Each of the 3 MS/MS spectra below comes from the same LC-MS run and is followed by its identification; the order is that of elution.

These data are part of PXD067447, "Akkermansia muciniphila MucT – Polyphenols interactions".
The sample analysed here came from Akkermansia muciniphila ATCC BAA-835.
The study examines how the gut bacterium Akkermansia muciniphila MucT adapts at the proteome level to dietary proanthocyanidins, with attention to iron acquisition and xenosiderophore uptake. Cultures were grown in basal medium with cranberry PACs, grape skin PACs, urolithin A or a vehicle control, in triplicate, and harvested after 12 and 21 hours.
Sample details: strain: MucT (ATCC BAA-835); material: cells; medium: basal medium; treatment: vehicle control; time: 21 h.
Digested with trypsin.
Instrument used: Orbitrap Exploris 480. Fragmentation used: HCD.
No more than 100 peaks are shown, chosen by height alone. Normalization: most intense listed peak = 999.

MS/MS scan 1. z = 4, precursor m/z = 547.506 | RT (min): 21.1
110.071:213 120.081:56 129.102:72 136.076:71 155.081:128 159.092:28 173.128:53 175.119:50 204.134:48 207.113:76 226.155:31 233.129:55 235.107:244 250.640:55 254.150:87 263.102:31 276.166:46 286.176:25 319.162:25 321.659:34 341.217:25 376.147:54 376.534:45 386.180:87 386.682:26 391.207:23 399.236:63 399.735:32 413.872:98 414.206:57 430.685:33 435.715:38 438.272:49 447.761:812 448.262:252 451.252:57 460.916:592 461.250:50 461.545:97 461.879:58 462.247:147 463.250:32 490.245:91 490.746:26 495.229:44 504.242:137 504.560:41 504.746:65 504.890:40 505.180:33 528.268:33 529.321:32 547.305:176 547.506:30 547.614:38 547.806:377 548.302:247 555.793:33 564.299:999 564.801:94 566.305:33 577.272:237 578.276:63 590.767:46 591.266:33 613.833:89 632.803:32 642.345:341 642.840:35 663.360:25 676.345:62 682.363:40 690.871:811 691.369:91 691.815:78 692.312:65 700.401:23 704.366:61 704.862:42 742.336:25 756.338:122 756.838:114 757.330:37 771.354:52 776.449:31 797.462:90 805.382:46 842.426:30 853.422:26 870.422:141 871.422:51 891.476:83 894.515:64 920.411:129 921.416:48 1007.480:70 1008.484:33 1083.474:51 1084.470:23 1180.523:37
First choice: RFSHNEVHPYDEVDWTR (confidence 0.99)
Bonds covered: 14 of 16
From protein: Vitamin B12-dependent ribonucleotide reductase (Amuc_1970, B2UNR7)
Residues: 35-51
Neutral mass: 2185.995 Da
Annotated peaks: 175.119 = y1 | 276.166 = y2 | 462.247 = y3 | 577.272 = y4 | 676.345 = y5 | 805.382 = y6 | 920.411 = y7 | 1083.474 = y8 | 1180.523 = y9 | 590.767 = y9 2+ | 391.207 = b3 | 528.268 = b4 | 321.659 = b5 2+ | 771.354 = b6 | 386.180 = b6 2+ | 870.422 = b7 | 435.715 = b7 2+ | 1007.480 = b8 | 504.242 = b8 2+ | 691.815 = b11 2+ | 461.545 = b11 3+ | 756.338 = b12 2+ | 504.560 = b12 3+ | 842.426 = a7 | 547.506 = p 4+ | 376.147 = PYD internal | 110.071 = H immonium | 120.081 = F immonium | 136.076 = Y immonium | 159.092 = W immonium | 386.682 = b6 2+ isotope | 461.879 = b11 3+ isotope | 463.250 = y3 isotope | 504.746 = b8 2+ isotope | 504.890 = b12 3+ isotope | 578.276 = y4 isotope | 591.266 = y9 2+ isotope | 692.312 = b11 2+ isotope | 756.838 = b12 2+ isotope | 871.422 = b7 isotope | 921.416 = y7 isotope | 1008.484 = b8 isotope | 1084.470 = y8 isotope

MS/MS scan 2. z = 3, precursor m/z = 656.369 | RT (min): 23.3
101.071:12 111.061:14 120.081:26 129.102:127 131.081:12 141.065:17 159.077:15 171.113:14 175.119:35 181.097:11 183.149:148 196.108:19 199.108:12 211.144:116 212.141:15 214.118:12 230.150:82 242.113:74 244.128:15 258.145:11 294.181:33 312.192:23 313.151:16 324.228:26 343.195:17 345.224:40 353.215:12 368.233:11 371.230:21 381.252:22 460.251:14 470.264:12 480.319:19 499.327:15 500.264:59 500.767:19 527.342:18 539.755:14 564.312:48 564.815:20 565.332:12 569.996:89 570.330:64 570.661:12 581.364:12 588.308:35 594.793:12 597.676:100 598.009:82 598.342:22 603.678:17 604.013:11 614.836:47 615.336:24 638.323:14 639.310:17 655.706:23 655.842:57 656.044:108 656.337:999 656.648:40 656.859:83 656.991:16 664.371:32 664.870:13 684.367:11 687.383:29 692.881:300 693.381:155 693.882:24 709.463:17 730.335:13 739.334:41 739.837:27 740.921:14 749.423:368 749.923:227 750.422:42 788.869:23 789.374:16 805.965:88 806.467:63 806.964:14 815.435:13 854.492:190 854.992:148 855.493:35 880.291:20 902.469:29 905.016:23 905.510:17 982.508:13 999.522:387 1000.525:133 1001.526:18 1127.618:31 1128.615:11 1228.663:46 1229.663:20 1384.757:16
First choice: GTTPIIGVTKPSQVQDAVR (confidence 0.99)
Bonds covered: 16 of 18
From protein: Aldo/keto reductase (Amuc_1807, B2UN14)
Residues: 262-280
Neutral mass: 1966.085 Da
Annotated peaks: 175.119 = y1 | 345.224 = y3 | 460.251 = y4 | 588.308 = y5 | 687.383 = y6 | 815.435 = y7 | 902.469 = y8 | 999.522 = y9 | 500.264 = y9 2+ | 1127.618 = y10 | 564.312 = y10 2+ | 1228.663 = y11 | 614.836 = y11 2+ | 664.371 = y12 2+ | 1384.757 = y13 | 692.881 = y13 2+ | 749.423 = y14 2+ | 805.965 = y15 2+ | 854.492 = y16 2+ | 569.996 = y16 3+ | 905.016 = y17 2+ | 603.678 = y17 3+ | 159.077 = b2 | 470.264 = b5 | 684.367 = y13-NH3 2+ | 141.065 = b2-H2O | 242.113 = b3-H2O | 565.332 = b6-H2O | 131.081 = a2 | 171.113 = IG internal | 181.097 = TP-H2O internal | 183.149 = PI-CO internal | 199.108 = TP internal | 211.144 = PI internal | 212.141 = TK-H2O internal | 230.150 = TK internal | 258.145 = GVT internal | 294.181 = TPI-H2O internal | 312.192 = TPI internal | 313.151 = PSQ internal | 324.228 = PII internal | 371.230 = IGVT internal | 381.252 = PIIG internal | 480.319 = PIIGV internal | 581.364 = PIIGVT internal | 101.071 = Q immonium | 500.767 = y9 2+ isotope | 564.815 = y10 2+ isotope | 570.330 = y16 3+ isotope | 570.661 = y16 3+ 2nd isotope | 604.013 = y17 3+ isotope | 615.336 = y11 2+ isotope | 664.870 = y12 2+ isotope | 693.381 = y13 2+ isotope | 693.882 = y13 2+ 2nd isotope | 749.923 = y14 2+ isotope | 750.422 = y14 2+ 2nd isotope | 806.467 = y15 2+ isotope | 806.964 = y15 2+ 2nd isotope | 854.992 = y16 2+ isotope | 855.493 = y16 2+ 2nd isotope | 1000.525 = y9 isotope | 1001.526 = y9 2nd isotope | 1128.615 = y10 isotope | 1229.663 = y11 isotope

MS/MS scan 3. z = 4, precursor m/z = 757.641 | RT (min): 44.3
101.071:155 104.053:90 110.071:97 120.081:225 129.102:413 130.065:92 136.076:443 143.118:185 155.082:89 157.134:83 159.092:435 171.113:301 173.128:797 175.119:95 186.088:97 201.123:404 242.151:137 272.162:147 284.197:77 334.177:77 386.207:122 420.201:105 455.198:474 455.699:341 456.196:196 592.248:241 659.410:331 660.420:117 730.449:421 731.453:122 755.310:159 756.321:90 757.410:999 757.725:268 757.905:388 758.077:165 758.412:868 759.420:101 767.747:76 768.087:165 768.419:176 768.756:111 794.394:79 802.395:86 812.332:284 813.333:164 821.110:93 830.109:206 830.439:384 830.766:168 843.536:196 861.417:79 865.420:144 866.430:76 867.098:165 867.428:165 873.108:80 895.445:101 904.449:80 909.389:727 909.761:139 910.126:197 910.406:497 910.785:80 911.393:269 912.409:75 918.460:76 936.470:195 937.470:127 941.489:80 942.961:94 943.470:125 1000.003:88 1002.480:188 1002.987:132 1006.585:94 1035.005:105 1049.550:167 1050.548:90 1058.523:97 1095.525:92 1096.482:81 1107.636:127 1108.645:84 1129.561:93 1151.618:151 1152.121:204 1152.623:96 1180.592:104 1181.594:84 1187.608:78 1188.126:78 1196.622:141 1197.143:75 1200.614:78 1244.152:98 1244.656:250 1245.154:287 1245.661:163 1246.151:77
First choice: VALQQDFDIIHAHDWMTYLAGVEVKK (confidence 0.99)
Bonds covered: 11 of 25
From protein: starch synthase (Amuc_1869, B2UN72)
Residues: 148-173
Neutral mass: 3026.535 Da
Annotated peaks: 659.410 = y6 | 730.449 = y7 | 843.536 = y8 | 1006.585 = y9 | 1107.636 = y10 | 942.961 = y16 2+ | 171.113 = b2 | 284.197 = b3 | 802.395 = b7 | 895.445 = b15 2+ | 918.460 = b24 3+ | 129.102 = y1-H2O | 1002.480 = b17-H2O 2+ | 143.118 = a2 | 242.151 = LAG internal | 101.071 = Q immonium | 104.053 = M immonium | 110.071 = H immonium | 120.081 = F immonium | 136.076 = Y immonium | 159.092 = W immonium | 731.453 = y7 isotope | 943.470 = y16 2+ isotope | 1002.987 = b17-H2O 2+ isotope | 1108.645 = y10 isotope
Another precursor seems to contribute: TVANPPLIFNVNWFRKDKNGNFIWPGYGDNMR/5 at m/z 756.98, with 175.119 = y1 | 201.123 = b2 | 272.162 = b3 | 420.201 = y3 | 592.248 = y5 | 755.310 = y6 | 812.332 = y7 | 909.389 = y8